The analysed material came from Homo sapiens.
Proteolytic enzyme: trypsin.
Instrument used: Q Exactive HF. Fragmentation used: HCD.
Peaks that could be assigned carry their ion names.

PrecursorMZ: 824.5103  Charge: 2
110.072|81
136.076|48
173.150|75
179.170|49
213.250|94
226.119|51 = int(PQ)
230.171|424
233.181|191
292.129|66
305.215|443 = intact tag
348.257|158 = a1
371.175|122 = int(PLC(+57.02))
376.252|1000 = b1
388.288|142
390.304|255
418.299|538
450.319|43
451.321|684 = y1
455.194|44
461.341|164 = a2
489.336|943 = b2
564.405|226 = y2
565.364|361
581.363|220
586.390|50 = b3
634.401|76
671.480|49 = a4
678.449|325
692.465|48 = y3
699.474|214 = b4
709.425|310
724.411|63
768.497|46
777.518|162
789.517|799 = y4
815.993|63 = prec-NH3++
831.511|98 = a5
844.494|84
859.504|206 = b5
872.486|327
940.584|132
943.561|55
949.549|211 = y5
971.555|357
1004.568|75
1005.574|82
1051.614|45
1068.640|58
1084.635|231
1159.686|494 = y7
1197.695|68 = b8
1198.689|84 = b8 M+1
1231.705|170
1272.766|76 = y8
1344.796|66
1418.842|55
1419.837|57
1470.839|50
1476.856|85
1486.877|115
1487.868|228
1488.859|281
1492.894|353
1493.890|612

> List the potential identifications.
(+304.21)-ALPLC(+57.02)PQLK(+304.21) - 0.99

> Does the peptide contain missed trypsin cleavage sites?
Zero.

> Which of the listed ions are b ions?
b1, b2, b3, b4, b5 and b8.

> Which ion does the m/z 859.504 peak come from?
The peak at m/z 859.504 is assigned to b5, which represents the first 5 residues (ALPLC), charge 1+.

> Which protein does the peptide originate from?
Protein NLRC5 (NLRC5, Q86WI3), residues 737 to 745.